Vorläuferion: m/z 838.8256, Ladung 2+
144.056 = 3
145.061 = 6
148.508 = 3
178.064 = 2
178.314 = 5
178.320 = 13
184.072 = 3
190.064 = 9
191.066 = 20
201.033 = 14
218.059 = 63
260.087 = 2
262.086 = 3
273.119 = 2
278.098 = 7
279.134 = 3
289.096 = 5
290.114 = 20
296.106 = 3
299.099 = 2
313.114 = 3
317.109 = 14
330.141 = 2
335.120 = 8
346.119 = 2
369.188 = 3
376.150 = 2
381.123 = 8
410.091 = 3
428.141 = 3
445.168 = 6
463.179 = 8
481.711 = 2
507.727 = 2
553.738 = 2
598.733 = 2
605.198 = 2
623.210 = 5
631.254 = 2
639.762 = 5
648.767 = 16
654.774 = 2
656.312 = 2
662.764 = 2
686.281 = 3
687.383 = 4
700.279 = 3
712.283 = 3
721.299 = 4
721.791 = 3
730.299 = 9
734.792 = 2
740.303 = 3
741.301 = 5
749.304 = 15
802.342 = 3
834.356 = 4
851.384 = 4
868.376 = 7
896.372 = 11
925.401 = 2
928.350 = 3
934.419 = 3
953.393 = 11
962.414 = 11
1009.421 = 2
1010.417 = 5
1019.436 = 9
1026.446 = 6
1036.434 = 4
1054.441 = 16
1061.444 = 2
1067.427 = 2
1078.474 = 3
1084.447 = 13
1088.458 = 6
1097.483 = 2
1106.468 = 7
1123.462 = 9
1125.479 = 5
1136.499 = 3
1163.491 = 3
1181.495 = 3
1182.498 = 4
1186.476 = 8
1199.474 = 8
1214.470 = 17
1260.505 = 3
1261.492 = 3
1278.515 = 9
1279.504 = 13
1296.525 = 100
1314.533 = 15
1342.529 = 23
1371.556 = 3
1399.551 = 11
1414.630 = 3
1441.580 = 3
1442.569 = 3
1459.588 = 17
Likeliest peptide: GC(cam)YPDRFGTC(cam)QGSGD (99%)
Mods: carbamidomethylation on C2 and carbamidomethylation on C10
Elemental formula: C67H97N21O26S2
Precursor mass error: +0.7 ppm
Share of listed intensity explained: 73%
From protein: IgGFc-binding protein (FCGBP, Q9Y6R7)
Residues: 855-869
Taxon: Homo sapiens
Assignments: 145.061 = GS internal, 190.064 = a2, 191.066 = y2, 218.059 = b2, 260.087 = y3-H2O, 262.086 = TC(cam) internal, 273.119 = QGS internal, 278.098 = y3, 289.096 = C(cam)Q internal, 317.109 = y4-H2O, 330.141 = QGSG internal, 335.120 = y4, 346.119 = C(cam)QG internal, 369.188 = PDR internal, 376.150 = YPD internal, 381.123 = b3, 445.168 = y5-H2O, 463.179 = y5, 598.733 = b10-H2O++, 605.198 = y6-H2O, 623.210 = y6, 639.762 = y12-H2O++, 648.767 = y12++, 662.764 = b11-H2O++, 700.279 = b12++, 721.299 = y13-H2O++, 721.791 = y13-NH3++, 730.299 = y13++, 734.792 = b13-H2O++, 749.304 = b6, 868.376 = a7, 896.372 = b7, 925.401 = a8, 928.350 = y9, 953.393 = b8, 1026.446 = a9, 1036.434 = b9-H2O, 1054.441 = b9, 1067.427 = y10-NH3, 1084.447 = y10, 1186.476 = a10, 1199.474 = y11, 1214.470 = b10, 1278.515 = y12-H2O, 1279.504 = y12-NH3, 1296.525 = y12, 1314.533 = a11, 1342.529 = b11, 1371.556 = a12, 1399.551 = b12, 1441.580 = y13-H2O, 1442.569 = y13-NH3, 1459.588 = y13

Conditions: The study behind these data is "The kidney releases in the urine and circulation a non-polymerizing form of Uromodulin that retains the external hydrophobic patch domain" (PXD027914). The sample is from Homo sapiens. The digestion used chymotrypsin. Fragmentation technique: HCD.